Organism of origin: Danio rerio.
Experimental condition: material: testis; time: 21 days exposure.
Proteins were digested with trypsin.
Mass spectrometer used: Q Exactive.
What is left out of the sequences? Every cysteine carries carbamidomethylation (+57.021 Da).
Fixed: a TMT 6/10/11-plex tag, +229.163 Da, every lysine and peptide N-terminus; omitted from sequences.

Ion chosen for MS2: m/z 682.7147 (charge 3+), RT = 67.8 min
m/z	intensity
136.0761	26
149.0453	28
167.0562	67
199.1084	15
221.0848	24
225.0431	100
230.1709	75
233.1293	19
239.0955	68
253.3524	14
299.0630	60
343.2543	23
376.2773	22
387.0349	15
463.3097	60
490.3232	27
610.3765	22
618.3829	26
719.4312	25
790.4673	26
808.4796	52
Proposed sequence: LFQTATPYSPTFSK
Reliability: very strong
Matched intensity: 48%; Stretches of unproven order: T6-S9, P10-T11
Peak labels:
imm. Y 136.0761
intact tag 230.1709
b1 343.2543
y1 376.2773
y2 463.3097
b2 490.3232
y3 610.3765
b3 618.3829
b4 719.4312
b5 790.4673
y5 808.4796